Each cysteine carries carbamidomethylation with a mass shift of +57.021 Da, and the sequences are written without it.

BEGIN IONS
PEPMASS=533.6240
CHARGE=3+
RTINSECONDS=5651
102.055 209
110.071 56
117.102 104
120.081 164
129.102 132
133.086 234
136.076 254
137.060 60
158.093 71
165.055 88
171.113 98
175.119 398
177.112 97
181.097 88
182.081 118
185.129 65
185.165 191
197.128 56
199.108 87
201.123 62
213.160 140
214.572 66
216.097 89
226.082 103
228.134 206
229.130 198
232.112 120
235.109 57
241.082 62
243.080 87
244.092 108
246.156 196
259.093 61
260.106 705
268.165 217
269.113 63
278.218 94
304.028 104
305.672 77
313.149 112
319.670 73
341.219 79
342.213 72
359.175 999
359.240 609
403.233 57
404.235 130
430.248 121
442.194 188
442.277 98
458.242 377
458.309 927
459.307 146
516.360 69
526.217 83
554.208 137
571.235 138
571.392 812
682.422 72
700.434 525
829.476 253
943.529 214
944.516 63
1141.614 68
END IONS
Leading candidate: VCVVPTNEELVIAR
Posterior probability: 99%
PTMs: only the fixed ones; Precursor error: +0.2 ppm; Taxon: Helicobacter cinaedi; Order not shown by the fragments: V1-C2, P5-N7
Annotated peaks: 175.12: y1 +R; 246.16: y2 +A; 359.24: y3 +I; 458.31: y4 +V; 571.39: y5 +L; 700.43: y6 +E; 829.48: y7 +E; 1141.61: y10 +PTN; 260.11: b2 +VC; 359.18: b3 +V; 458.24: b4 +V; 158.09: y1-NH3; 229.13: y2-NH3; 342.21: y3-NH3; 682.42: y6-H2O; 232.11: a2; 430.25: a4; 171.11: int PT-CO; 181.10: int PT-H2O; 185.13: int IA; 185.17: int LV-CO; 197.13: int VP; 199.11: int PT; 213.16: int LV; 216.10: int TN; 226.08: int NE-H2O; 241.08: int EE-H2O; 244.09: int NE; 259.09: int EE; 313.15: int PTN; 442.19: int PTNE; 571.24: int PTNEE; 102.06: imm(E)

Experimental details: The sample was obtained from Helicobacter cinaedi CCUG 18818 = ATCC BAA-847. The proteins had been digested by trypsin. Run on Q Exactive HF.